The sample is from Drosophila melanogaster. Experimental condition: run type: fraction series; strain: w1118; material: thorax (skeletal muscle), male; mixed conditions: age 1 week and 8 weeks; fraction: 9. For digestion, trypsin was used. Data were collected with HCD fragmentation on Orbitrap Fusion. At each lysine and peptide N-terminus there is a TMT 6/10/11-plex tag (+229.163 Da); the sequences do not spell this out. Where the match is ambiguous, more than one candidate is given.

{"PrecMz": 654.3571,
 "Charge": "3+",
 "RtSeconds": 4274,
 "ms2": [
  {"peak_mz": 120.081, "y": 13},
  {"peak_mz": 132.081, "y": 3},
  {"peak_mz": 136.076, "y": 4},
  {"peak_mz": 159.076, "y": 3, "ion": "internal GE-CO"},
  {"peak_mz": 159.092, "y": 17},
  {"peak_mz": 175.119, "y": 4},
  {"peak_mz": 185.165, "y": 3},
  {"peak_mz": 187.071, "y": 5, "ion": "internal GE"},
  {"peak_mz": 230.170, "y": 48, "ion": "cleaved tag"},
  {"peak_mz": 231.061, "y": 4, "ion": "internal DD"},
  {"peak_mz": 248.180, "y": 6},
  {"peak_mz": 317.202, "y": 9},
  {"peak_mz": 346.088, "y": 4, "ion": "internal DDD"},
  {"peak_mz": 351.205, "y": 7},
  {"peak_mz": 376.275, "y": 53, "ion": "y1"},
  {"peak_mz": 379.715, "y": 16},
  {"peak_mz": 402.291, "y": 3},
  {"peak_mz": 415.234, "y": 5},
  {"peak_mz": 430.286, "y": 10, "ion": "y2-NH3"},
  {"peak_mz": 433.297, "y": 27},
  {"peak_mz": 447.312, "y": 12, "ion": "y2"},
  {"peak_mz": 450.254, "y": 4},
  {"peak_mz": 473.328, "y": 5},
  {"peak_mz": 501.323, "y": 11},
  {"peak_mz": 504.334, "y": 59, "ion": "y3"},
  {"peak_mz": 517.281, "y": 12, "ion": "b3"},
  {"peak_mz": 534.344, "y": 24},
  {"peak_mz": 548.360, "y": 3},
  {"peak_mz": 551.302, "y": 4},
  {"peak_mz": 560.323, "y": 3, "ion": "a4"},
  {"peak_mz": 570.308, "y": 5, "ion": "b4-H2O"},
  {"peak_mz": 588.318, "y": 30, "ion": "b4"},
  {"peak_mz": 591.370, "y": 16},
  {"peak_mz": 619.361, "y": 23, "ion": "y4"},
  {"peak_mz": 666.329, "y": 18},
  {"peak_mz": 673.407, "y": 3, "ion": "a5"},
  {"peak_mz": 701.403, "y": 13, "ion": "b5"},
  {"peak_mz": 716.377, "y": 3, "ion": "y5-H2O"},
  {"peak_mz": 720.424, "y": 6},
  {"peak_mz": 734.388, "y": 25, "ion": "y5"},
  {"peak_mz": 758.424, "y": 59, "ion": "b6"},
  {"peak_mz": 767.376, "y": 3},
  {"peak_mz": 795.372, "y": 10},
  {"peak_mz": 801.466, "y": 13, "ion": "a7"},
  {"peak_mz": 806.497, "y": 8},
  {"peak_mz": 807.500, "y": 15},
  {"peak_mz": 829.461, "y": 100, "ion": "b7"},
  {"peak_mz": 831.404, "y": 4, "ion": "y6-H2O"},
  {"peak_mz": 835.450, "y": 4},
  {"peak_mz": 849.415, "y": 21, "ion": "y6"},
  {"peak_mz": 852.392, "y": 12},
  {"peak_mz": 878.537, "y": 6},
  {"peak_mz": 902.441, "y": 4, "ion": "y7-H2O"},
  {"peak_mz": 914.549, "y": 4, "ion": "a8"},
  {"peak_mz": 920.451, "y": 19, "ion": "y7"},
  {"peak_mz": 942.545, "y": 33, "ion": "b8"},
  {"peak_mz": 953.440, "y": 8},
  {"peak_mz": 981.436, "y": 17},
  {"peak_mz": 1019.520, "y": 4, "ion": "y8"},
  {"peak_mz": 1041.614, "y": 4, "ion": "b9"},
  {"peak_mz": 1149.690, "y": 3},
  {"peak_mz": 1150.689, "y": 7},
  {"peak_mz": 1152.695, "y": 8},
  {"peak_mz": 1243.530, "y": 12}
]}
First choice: TGEALGALVADDDGAK
How sure: firm
Mods: only the fixed ones | Formula: C78[13C]8H143N19[15N]2O30 | Precursor mass error: -1.2 ppm | Share of listed intensity explained: 64% | Bond coverage: 13 of 15 | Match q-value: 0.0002 | Taxon: Drosophila melanogaster | Measured neutral mass: 1960.049 Da | Order not fixed by the main ion series: T1-E3